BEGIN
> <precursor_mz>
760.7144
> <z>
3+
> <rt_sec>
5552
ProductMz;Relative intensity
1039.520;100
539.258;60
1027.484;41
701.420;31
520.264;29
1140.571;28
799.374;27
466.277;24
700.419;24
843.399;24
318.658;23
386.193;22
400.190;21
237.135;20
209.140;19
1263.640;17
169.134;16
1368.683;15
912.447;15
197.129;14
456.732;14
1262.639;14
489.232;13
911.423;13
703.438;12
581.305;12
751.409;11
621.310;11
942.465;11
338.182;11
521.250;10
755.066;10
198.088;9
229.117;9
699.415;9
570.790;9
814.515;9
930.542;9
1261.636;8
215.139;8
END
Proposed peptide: HVTSNPYIDLTPVFDDYRK 99%
Modifications: none
Theoretical neutral mass: 2279.1222 Da
Error: -0.4 ppm
Explained intensity: 73%
Backbone bonds with an ion: 13 of 18
Protein match: RanBD1 domain-containing protein (NEMVEDRAFT_v1g237429, A7SQ74)
Location: 180-198
Species: Nematostella vectensis
Precursor neutral mass: 2279.121 Da
Stretches of unproven order: H1-V2, S4-N5, F14-D15, Y17-K19
Explained peaks: y3 +YRK (466.277), y4 +D (581.305), y6 +FD (843.399), y7 +V (942.465), y8 +P (1039.520), y8(2+) (520.264), y11 +DLT (1368.683), b2 +HV (237.135), b3 +T (338.182), b5 +SN (539.258), b6(2+) +P (318.658), b7 +Y (799.374), b7(2+) (400.190), b8(2+) +I (456.732), b9 +D (1027.484), b10 +L (1140.571), b10(2+) (570.790), b11(2+) +T (621.310), b5-18 (521.250), a2 (209.140), int. PV-28 (169.134), int. PV (197.129), int. LT (215.139), int. ID (229.117), int. PYID (489.232)

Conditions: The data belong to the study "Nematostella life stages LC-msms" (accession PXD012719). The specimen is from Nematostella vectensis. Cleaved with trypsin. Which instrument and fragmentation? Q Exactive and HCD.